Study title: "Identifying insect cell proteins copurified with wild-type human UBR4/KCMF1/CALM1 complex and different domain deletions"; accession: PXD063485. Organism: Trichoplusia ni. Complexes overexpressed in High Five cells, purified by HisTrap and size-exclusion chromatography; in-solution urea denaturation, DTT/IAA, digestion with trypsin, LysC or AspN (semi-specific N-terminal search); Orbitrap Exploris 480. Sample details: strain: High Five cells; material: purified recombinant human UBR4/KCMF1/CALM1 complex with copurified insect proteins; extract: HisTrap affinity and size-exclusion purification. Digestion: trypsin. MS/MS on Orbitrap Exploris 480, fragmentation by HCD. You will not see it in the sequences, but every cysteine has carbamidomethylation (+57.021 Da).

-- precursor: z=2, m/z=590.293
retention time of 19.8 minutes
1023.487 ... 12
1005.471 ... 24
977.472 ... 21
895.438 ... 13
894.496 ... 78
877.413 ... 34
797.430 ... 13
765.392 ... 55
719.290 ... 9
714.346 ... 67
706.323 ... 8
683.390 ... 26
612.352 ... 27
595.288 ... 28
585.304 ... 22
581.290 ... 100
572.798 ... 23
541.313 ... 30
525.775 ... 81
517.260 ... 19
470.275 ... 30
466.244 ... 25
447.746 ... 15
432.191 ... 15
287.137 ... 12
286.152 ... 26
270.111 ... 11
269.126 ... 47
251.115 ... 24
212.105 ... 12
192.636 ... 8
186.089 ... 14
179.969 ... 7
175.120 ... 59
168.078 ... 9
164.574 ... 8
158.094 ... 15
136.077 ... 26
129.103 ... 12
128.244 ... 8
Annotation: y1+ +R = 175.120; y3+ +YQ = 466.244; y4+ +E = 595.288; y6+ +GL = 765.392; y8++ +RE = 525.775; b2+ +ER = 286.152; b5+ +EGL = 585.304; b6+ +E = 714.346; b7+ +Y = 877.413; b8+ +Q = 1005.471; y1-NH3+ = 158.094; y8-NH3++ = 517.260; b2-NH3+ = 269.126; a8+ = 977.472; precursor-H2O++ = 581.290; imm Y = 136.077
Proposed sequence: EREGLEYQR (0.99)
PTMs: none
Molecular formula: C49H78N16O18
Theoretical neutral mass: 1178.5680 Da
Share of listed intensity explained: 61%
Protein match: SWI/SNF complex subunit SMARCC2 (LOC113499562, A0A7E5W5W6)
Organism: Trichoplusia ni
Residues whose order the peaks leave open: G4-L5